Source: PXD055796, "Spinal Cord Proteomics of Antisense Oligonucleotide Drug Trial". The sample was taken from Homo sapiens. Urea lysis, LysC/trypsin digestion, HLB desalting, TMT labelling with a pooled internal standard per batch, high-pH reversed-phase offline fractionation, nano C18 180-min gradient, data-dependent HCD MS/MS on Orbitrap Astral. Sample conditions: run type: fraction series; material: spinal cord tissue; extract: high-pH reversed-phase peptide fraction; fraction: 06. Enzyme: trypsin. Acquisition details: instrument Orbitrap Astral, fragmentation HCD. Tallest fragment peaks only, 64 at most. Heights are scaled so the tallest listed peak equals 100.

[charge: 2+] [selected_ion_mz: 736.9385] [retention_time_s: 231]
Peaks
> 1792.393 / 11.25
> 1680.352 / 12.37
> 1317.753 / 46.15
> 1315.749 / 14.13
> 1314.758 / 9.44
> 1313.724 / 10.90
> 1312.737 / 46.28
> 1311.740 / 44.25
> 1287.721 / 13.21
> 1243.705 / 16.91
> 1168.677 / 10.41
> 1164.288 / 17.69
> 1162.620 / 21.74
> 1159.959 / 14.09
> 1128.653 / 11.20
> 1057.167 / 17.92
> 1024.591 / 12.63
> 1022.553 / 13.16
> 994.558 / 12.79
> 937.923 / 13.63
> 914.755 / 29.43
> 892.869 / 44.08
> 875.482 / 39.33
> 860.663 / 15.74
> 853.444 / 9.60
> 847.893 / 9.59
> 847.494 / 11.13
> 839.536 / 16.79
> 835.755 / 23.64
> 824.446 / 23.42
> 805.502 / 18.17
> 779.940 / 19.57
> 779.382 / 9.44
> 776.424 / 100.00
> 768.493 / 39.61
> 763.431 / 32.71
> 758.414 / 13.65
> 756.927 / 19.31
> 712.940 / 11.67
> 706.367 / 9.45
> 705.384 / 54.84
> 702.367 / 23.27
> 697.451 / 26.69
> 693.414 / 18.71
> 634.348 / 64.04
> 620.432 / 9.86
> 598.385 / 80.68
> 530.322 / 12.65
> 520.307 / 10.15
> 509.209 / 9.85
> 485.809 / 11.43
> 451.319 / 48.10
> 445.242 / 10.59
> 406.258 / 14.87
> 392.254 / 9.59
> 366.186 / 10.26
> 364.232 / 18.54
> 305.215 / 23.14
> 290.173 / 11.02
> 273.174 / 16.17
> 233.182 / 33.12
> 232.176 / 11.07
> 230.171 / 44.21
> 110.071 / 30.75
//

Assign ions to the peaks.
305.215 whole tag; 406.258 b1; 451.319 y1; 520.307 b2; 598.385 y2; 634.348 b3; 697.451 y3; 705.384 b4; 758.414 b5-H2O; 768.493 y4; 776.424 b5; 839.536 y5; 847.494 a6; 875.482 b6; 994.558 a7; 1022.553 b7

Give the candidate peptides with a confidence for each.
(tmtpro)-TNNAAVFK(tmtpro), probability 99%

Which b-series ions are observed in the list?
b1, b2, b3, b4, b5, b6 and b7.

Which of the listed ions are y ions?
y1, y2, y3, y4 and y5.